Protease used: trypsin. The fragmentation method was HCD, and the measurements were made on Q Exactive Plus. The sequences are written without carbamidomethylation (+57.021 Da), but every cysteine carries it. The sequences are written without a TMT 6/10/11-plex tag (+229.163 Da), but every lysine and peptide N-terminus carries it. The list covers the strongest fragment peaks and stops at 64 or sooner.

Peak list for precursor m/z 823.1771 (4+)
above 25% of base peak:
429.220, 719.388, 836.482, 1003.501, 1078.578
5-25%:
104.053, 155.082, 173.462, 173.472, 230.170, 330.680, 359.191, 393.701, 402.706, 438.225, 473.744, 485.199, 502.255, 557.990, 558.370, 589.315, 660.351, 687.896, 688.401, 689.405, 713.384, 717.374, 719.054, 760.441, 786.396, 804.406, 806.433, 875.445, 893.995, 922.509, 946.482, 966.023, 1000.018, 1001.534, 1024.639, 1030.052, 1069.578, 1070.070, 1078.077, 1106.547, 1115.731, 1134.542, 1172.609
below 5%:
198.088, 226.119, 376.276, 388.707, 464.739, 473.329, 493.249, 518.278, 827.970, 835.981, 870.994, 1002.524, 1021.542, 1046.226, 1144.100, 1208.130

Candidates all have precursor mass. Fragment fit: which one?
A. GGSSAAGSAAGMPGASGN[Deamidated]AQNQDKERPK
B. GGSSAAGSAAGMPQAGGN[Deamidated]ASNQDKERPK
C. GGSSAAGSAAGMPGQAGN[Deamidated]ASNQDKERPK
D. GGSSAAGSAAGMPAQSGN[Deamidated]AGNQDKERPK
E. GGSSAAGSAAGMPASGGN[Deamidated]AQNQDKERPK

GGSSAAGSAAGMPGASGN[Deamidated]AQNQDKERPK, option A.

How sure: 95%
Assignments:
y1	376.28
y2	473.33
y5	1115.73
y5++	558.37
y10++	836.48
y10+++	557.99
y11++	894.00
y12++	922.51
y13++	966.02
y14++	1001.53
y15++	1030.05
y16++	1078.58
y16+++	719.39
y17++	1144.10
y18++	1172.61
y19++	1208.13
b4	518.28
b5	589.32
b6	660.35
b7	717.37
b8	804.41
b9	875.45
b10	946.48
b11	1003.50
b12	1134.54
y10-NH3++	827.97
y15-NH3++	1021.54
y16-H2O++	1069.58
y16-NH3++	1070.07
b8-H2O	786.40
a12	1106.55
int PG	155.08
int PGA	226.12
int PGASGN[Deamidated]	485.20
immonium M	104.05
intact tag	230.17